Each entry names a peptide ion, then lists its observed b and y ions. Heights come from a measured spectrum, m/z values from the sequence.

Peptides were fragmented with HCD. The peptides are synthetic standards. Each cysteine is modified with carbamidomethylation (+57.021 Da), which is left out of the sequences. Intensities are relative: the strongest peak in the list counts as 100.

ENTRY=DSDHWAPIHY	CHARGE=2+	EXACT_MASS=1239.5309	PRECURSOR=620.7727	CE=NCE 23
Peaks
182.081 | 7 "y1"
319.140 | 46 "y2"
405.164 | 2 "b7(2+)"
432.224 | 1 "y3"
455.152 | 19 "b4"
462.230 | 18 "y7(2+)"
519.743 | 7 "y8(2+)"
529.277 | 24 "y4"
530.236 | 100 "b9(2+)"
563.259 | 14 "y9(2+)"
600.314 | 21 "y5"
641.231 | 23 "b5"
712.269 | 33 "b6"
786.393 | 20 "y6"
809.321 | 4 "b7"
922.405 | 62 "b8"
1059.464 | 1 "b9"

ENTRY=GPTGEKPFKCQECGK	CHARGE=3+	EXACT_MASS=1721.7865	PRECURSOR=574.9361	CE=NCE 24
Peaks
147.113 | 4 "y1"
155.081 | 32 "b2"
204.134 | 4 "y2"
256.129 | 20 "b3"
313.151 | 2 "b4"
364.165 | 10 "y3"
391.152 | 17 "y6(2+)"
442.193 | 5 "b5"
455.199 | 6 "y7(2+)"
471.756 | 9 "b9(2+)"
493.208 | 5 "y4"
551.771 | 10 "b10(2+)"
570.288 | 7 "b6"
577.260 | 20 "y9(2+)"
615.800 | 3 "b11(2+)"
621.266 | 8 "y5"
641.308 | 19 "y10(2+)"
680.322 | 6 "b12(2+)"
705.829 | 9 "y11(2+)"
734.340 | 69 "y12(2+)"
760.337 | 3 "b13(2+)"
781.297 | 17 "y6"
784.863 | 100 "y13(2+)"
788.848 | 3 "b14(2+)"
814.409 | 4 "b8"
909.392 | 2 "y7"
942.504 | 4 "b9"
1153.513 | 4 "y9"

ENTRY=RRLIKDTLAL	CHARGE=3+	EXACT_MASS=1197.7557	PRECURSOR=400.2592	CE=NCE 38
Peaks
132.102 | 72 "y1"
157.108 | 6 "b2(2+)"
203.139 | 21 "y2"
213.650 | 6 "b3(2+)"
313.210 | 3 "b2"
334.240 | 13 "b5(2+)"
391.753 | 100 "b6(2+)"
417.271 | 13 "y4"
426.294 | 7 "b3"
442.277 | 22 "b7(2+)"
498.819 | 21 "b8(2+)"
534.338 | 9 "b9(2+)"
539.378 | 20 "b4"
667.473 | 4 "b5"
782.500 | 3 "b6"
883.547 | 5 "b7"

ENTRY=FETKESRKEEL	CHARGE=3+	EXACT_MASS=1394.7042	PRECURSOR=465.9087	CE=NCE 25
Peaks
132.102 | 3 "y1"
277.118 | 17 "b2"
381.211 | 23 "y6(2+)"
509.780 | 7 "y8(2+)"
560.304 | 100 "y9(2+)"
568.291 | 3 "b9(2+)"
624.825 | 40 "y10(2+)"
632.812 | 17 "b10(2+)"
635.304 | 7 "b5"

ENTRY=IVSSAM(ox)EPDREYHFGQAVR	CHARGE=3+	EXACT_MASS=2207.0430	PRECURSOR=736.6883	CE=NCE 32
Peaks
175.119 | 9 "y1"
213.160 | 31 "b2"
300.192 | 4 "b3"
345.224 | 1 "y3"
407.720 | 5 "y7(2+)"
473.283 | 1 "y4"
489.251 | 2 "y8(2+)"
530.305 | 9 "y5"
631.823 | 20 "y10(2+)"
677.373 | 14 "y6"
737.863 | 23 "y12(2+)"
802.384 | 8 "y13(2+)"
814.432 | 3 "y7"
875.902 | 8 "y14(2+)"
911.420 | 10 "y15(2+)"
946.419 | 2 "b9"
954.937 | 16 "y16(2+)"
967.939 | 14 "b17(2+)"
977.495 | 3 "y8"
998.453 | 100 "y17(2+)"
1017.473 | 3 "b18(2+)"
1047.987 | 17 "y18(2+)"

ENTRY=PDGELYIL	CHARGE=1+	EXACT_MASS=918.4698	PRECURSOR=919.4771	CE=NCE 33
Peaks
213.087 | 24 "b2"
245.186 | 4 "y2"
270.108 | 33 "b3"
399.151 | 100 "b4"
512.235 | 59 "b5"
675.298 | 46 "b6"
788.383 | 5 "b7"

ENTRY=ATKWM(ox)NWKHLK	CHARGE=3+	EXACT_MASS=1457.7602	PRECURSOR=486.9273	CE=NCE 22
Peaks
486.758 | 8 "y7(2+)"
487.266 | 100 "b4"
579.797 | 5 "y8(2+)"
643.845 | 5 "y9(2+)"
656.835 | 2 "b10(2+)"
694.369 | 1 "y10(2+)"

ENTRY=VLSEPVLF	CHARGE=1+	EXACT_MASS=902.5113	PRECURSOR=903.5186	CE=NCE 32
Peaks
166.086 | 4 "y1"
213.160 | 43 "b2"
279.170 | 66 "y2"
300.192 | 20 "b3"
429.234 | 24 "b4"
475.292 | 100 "y4"
526.287 | 25 "b5"
604.334 | 7 "y5"
625.356 | 16 "b6"
738.440 | 5 "b7"

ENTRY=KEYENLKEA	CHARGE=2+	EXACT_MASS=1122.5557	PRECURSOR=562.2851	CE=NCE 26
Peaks
219.098 | 21 "y2"
258.145 | 9 "b2"
347.193 | 25 "y3"
421.208 | 4 "b3"
453.240 | 5 "b7(2+)"
460.277 | 3 "y4"
517.761 | 100 "b8(2+)"
550.251 | 9 "b4"
574.320 | 9 "y5"
664.294 | 10 "b5"
703.362 | 10 "y6"
777.378 | 74 "b6"
866.425 | 41 "y7"
905.473 | 70 "b7"
995.468 | 40 "y8"

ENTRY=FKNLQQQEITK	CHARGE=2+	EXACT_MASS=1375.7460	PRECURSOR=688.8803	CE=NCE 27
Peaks
147.113 | 14 "y1"
248.160 | 33 "y2"
276.171 | 52 "b2"
361.245 | 13 "y3"
390.214 | 21 "b3"
490.287 | 10 "y4"
503.298 | 12 "b4"
508.762 | 4 "b8(2+)"
551.299 | 5 "y9(2+)"
615.346 | 31 "y10(2+)"
618.346 | 14 "y5"
631.356 | 10 "b5"
746.404 | 28 "y6"
759.415 | 5 "b6"
874.463 | 35 "y7"
887.473 | 4 "b7"
987.547 | 33 "y8"
1016.516 | 11 "b8"
1101.590 | 100 "y9"
1129.600 | 20 "b9"
1230.648 | 11 "b10"

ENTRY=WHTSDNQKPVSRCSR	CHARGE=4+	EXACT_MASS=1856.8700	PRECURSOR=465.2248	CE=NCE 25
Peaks
324.146 | 31 "b2"
411.216 | 21 "y10(3+)"
431.222 | 97 "y7(2+)"
449.558 | 3 "y11(3+)"
478.569 | 10 "y12(3+)"
495.269 | 17 "y8(2+)"
512.251 | 100 "y13(3+)"
557.938 | 48 "y14(3+)"
559.298 | 3 "y9(2+)"
616.320 | 3 "y10(2+)"
627.252 | 7 "b5"
673.833 | 7 "y11(2+)"
717.349 | 7 "y12(2+)"
869.354 | 3 "b7"

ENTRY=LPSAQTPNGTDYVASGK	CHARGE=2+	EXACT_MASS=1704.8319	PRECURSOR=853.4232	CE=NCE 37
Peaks
147.113 | 26 "y1"
204.134 | 55 "y2"
211.144 | 44 "b2"
291.166 | 93 "y3"
298.176 | 38 "b3"
362.203 | 100 "y4"
369.213 | 26 "b4"
449.219 | 8 "y9(2+)"
461.272 | 38 "y5"
497.272 | 26 "b5"
554.767 | 10 "y11(2+)"
598.320 | 22 "b6"
624.335 | 48 "y6"
739.362 | 19 "y7"
796.881 | 2 "y16(2+)"
809.415 | 3 "b8"
840.410 | 9 "y8"
866.437 | 1 "b9"
897.431 | 26 "y9"
1011.474 | 15 "y10"
1082.511 | 20 "b11"
1108.527 | 99 "y11"
1209.575 | 21 "y12"
1245.575 | 7 "b12"
1337.633 | 3 "y13"
1408.670 | 4 "y14"
1495.702 | 6 "y15"